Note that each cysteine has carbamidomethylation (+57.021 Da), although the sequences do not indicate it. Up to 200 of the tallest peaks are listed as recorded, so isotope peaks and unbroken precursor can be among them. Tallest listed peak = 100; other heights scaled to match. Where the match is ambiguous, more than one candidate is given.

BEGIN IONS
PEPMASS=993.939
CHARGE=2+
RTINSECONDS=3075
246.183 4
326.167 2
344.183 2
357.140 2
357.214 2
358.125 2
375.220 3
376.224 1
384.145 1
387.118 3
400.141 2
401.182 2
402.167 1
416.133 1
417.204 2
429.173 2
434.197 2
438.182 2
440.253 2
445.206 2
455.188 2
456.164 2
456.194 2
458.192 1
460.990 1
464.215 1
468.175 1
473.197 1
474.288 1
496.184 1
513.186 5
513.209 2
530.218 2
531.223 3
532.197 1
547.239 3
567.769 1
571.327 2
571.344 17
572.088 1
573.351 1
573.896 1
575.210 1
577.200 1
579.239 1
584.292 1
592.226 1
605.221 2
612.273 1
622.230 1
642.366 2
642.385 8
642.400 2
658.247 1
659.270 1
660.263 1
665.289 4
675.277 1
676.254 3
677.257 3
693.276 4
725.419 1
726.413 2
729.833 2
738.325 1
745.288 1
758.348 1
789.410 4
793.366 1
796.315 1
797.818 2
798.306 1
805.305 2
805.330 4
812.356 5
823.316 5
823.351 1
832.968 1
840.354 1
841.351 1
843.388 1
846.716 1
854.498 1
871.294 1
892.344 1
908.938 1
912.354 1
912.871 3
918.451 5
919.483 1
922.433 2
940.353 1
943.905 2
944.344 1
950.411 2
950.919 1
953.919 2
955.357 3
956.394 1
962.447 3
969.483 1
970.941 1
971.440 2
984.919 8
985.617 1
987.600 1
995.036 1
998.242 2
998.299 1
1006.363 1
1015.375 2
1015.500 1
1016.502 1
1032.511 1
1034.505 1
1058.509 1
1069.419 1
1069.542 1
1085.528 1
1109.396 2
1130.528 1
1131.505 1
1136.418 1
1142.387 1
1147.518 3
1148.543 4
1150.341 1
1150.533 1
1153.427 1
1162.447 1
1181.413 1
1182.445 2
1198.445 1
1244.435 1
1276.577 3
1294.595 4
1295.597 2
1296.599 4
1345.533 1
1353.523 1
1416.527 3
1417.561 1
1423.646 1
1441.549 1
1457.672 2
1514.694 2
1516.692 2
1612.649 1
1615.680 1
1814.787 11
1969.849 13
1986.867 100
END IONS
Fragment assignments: y2 246.183, y3 375.220, y4 474.288, y5 571.344, y6 642.385, y7 789.410, y8 918.451, y9 1032.511, y10 1147.518, y11 1294.595, y12 1457.672, y13 1514.694, y14^2+ 793.366, y16 1814.787, b4 402.167, b5 473.197, b6 530.218, b7 693.276, b8 840.354, b10 1069.419, b11 1198.445, b13 1416.527, b15 1612.649, y3-18 357.214, y7-64 725.419, y11-18 1276.577, b4-18 384.145, b5-18 455.188, b5-17 456.164, b6-17 513.186, b7-18 675.277, b7-17 676.254, b8-17 823.316, b11-17 1181.413, a5 445.206, a7 665.289, a8 812.356, prec-18^2+ 984.919, prec 1986.867, internal PVE 326.167, y3 isotope 376.224, b8 isotope 841.351, y11 isotope 1295.597
Assignment: TANDAGYFDNEM[+15.9949]APVEVK 0.99
Mods: oxidation on M12
Calculated mass: 1985.8677 Da
Explained intensity: 59%
Cleavages seen: 14 of 17
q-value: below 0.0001
Source protein: 3-ketoacyl-CoA thiolase, mitochondrial (ACAA2, Q3T0R7)
Residues: 192-209
Organism: Bos taurus
Precursor neutral mass: 1985.863 Da

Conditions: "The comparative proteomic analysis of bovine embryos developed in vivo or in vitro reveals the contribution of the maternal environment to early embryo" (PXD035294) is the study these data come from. The analysed material came from Bos taurus. Conditions of this sample: material: pool of 4 embryos; time: blastocyst. Protease for the digest: trypsin. Data acquired on timsTOF.